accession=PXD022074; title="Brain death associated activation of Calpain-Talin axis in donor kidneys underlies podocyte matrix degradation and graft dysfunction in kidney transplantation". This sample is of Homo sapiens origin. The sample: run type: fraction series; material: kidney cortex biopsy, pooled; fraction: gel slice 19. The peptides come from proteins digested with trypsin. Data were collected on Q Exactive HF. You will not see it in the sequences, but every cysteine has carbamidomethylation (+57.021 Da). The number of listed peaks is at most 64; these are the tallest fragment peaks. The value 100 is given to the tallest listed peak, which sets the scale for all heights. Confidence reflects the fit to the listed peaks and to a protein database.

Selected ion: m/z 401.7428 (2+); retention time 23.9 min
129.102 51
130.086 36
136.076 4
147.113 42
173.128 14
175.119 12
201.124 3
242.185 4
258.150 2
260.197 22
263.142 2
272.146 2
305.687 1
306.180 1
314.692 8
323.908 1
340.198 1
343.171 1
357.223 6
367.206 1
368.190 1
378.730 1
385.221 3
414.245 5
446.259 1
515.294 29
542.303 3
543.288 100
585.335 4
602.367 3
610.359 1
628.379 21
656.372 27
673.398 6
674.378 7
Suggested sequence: SLRGELK
P(correct): 98%
Modifications: none
Mass error: +0.2 ppm
Bonds covered: 5 of 6
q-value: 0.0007
Precursor neutral mass: 801.471 Da
Residues whose order the peaks leave open: S1-L2
Annotated peaks: y1-H2O 129.10; y1-NH3 130.09; y1 147.11; a2 173.13; b2 201.12; y2-H2O 242.19; y2 260.20; b5-H2O 2+ 263.14; b5 2+ 272.15; b3-NH3 340.20; RGE internal 343.17; b3 357.22; b4 414.25; y4 446.26; a5 515.29; b5 543.29; y5-NH3 585.34; y5 602.37; a6 628.38; b6 656.37